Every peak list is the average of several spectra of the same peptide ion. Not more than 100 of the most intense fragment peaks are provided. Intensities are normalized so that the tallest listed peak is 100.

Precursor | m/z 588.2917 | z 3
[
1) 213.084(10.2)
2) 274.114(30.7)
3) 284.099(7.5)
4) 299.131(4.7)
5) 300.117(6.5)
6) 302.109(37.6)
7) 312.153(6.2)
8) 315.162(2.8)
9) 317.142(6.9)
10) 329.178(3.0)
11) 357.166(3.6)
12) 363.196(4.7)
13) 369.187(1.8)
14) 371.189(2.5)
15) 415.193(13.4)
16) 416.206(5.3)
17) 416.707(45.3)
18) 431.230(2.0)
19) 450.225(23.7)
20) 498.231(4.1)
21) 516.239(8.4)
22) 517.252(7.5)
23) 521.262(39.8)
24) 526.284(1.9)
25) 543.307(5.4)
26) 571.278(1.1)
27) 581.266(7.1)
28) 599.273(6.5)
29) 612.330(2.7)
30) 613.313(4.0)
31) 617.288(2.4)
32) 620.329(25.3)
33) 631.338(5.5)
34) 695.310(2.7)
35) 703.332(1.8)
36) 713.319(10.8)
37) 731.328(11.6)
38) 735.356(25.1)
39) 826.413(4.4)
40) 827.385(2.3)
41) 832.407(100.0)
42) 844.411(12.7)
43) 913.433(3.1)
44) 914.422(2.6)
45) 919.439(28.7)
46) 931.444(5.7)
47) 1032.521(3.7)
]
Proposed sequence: DWLTTNISPDVASSTR
Probability: 0.99
Lower-ranked matches: none found
Mods: none; Formula: C75H119N21O28; Intensity explained: 91%; Bond coverage: 12 of 15; Order not fixed by the main ion series: D1-W2, S14-R16
Ion assignments:
ion	m/z
y3	363.196
y4	450.225
y5	521.262
y6	620.329
y7	735.356
y8	832.407
y8²⁺	416.707
y9	919.439
y10	1032.521
b2	302.109
b3	415.193
b4	516.239
b5	617.288
b6	731.328
b7	844.411
b8	931.444
b2-H2O	284.099
b4-H2O	498.231
b5-H2O	599.273
b6-H2O	713.319
b7-NH3	827.385
b8-H2O	913.433
b8-NH3	914.422
a2	274.114
a6	703.332
int(PD)	213.084
int(TTN-H2O)	299.131
int(SPD)	300.117
int(PDV)	312.153
int(NIS)	315.162
int(TTN)	317.142
int(TNI)	329.178
int(TNIS)	416.206

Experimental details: Organism: Zea mays. Fragmentation was carried out by CID.